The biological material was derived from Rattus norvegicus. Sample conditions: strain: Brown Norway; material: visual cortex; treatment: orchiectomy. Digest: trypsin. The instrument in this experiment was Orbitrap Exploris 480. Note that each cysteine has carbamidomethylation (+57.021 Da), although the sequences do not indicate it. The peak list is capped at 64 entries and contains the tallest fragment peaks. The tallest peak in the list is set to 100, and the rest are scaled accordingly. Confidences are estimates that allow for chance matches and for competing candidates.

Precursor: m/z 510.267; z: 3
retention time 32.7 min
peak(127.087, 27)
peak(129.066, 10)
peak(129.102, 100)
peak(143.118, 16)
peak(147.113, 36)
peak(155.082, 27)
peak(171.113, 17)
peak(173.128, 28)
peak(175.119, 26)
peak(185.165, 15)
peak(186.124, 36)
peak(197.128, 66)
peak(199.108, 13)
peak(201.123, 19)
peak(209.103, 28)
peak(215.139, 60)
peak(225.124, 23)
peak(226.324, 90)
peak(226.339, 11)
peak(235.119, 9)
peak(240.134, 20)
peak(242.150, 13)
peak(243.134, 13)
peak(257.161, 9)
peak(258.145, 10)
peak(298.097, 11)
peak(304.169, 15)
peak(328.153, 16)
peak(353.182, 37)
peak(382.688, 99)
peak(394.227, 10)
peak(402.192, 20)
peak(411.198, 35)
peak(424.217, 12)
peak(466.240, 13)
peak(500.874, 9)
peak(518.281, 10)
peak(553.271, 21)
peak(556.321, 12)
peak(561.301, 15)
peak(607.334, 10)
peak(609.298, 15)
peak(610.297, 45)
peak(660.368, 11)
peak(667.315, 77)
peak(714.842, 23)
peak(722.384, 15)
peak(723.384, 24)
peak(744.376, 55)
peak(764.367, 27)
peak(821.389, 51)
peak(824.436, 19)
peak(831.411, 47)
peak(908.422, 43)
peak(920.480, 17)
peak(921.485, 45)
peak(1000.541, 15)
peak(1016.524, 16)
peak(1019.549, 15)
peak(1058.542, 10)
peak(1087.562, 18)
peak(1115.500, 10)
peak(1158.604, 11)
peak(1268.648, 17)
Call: ELQAAGKSPEELEK
Confidence: 99%
Lower-ranked matches: nothing close
Mods: none
Formula: C65H109N17O25
Monoisotopic mass: 1527.7781 Da
Cleavages seen: 8 of 13
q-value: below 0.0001
Protein match: Glucose-6-phosphate isomerase (Gpi, Q6P6V0)
Location: 448-461
Measured neutral mass: 1527.779 Da
Order not fixed by the main ion series: E1-L2, G6-K7, P9-E10, E11-E13
Ion assignments:
y1-H2O 129.10
y1 147.11
a2 215.14
b2-H2O 225.12
b2 243.13
int AGK 257.16
y2-H2O 258.15
b3-H2O 353.18
b4-H2O 424.22
y4 518.28
y6 744.38
y7 831.41
y9 1016.52
y10 1087.56
y11 1158.60
y12-H2O 1268.65
Likely interfering peptide: LSGPGGSGSFR, charge 2, m/z 511.26; its peaks: y1 175.12, b2 201.12, y4 466.24, y5 553.27, y6 610.30, y7 667.32, y8 764.37, y9 821.39, y10 908.42